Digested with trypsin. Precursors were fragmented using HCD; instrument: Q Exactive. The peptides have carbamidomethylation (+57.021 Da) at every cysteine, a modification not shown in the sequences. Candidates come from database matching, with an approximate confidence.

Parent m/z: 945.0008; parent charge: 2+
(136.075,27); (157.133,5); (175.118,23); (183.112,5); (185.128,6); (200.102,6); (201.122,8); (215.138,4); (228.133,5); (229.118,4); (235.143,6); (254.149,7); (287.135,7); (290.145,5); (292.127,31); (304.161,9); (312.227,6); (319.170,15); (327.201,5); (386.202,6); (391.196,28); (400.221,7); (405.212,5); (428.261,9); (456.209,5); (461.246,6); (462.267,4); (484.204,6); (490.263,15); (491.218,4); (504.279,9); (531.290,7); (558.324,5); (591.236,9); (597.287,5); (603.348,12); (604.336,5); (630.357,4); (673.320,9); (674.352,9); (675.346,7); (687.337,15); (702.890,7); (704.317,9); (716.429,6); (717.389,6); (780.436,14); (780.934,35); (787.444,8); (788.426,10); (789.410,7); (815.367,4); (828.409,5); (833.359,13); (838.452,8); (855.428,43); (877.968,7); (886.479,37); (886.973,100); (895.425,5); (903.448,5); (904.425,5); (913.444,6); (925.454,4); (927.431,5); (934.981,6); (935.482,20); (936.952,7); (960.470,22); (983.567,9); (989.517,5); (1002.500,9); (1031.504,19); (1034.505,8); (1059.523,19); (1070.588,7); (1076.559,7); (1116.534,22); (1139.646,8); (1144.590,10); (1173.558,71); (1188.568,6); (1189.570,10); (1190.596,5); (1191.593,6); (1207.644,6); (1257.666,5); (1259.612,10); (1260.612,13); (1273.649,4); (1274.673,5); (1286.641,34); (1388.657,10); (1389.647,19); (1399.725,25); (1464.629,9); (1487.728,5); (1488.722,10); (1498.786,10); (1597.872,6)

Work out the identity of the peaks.
175.118 y1 +R; 319.170 y3 +GS; 491.218 y5 +GD; 687.337 y7 +PV; 855.428 y9 +PA; 1002.500 y10 +F; 1059.523 y11 +G; 1116.534 y12 +G; 1173.558 y13 +G; 1286.641 y14 +L; 1399.725 y15 +L; 1498.786 y16 +V; 1597.872 y17 +V; 292.127 b2 +YQ; 391.196 b3 +V; 490.263 b4 +V; 603.348 b5 +L; 716.429 b6 +L; 462.267 a4; 228.133 int. LGG; 254.149 int. PVG; 312.227 int. VVL; 327.201 int. QVV; 136.075 imm(Y)

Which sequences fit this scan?
YQVVLLGGGFPAPVGDGSR (prob. 99%)